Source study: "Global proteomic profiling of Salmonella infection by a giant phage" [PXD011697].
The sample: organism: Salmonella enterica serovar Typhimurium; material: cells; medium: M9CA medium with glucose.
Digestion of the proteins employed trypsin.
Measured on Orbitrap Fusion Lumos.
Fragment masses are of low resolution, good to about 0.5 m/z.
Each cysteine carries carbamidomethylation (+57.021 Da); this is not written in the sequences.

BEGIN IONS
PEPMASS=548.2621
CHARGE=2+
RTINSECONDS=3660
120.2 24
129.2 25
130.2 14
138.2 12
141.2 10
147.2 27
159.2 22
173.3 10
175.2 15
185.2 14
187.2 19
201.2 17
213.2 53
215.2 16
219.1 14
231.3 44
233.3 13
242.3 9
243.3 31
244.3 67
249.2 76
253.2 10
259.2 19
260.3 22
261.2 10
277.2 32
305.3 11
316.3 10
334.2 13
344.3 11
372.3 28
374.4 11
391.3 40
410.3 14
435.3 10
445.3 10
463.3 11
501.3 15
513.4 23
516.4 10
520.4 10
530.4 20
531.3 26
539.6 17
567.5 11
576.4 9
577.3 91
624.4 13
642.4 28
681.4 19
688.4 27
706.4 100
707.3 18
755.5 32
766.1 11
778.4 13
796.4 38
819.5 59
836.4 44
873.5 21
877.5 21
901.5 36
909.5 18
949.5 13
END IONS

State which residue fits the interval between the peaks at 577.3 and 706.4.
Taking the difference yields 129.1, in agreement with glutamate (E), residue mass 129.0.

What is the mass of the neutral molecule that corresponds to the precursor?
1094.510 Da, from (m/z − 1.00728) × 2.

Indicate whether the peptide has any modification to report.
Yes, it bears oxidation on M6.

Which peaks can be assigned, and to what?
706.4 y5
577.3 y4
249.2 a2
244.3 y2
819.5 y6
391.3 y3
277.2 b2
372.3 b3-H2O
147.2 y1
129.2 y1-H2O
120.2 imm. F
159.2 imm. W
259.2 b2-H2O
707.3 y5 iso1
539.6 precursor-H2O 2+
501.3 b4-H2O
410.3 y6 2+
949.5 b7

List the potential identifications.
EFLEWM(+15.99)PK
Certainty: 0.99
Runners-up: nothing close

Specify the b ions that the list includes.
b2 and b7.

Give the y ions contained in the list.
y1, y2, y3, y4, y5 and y6.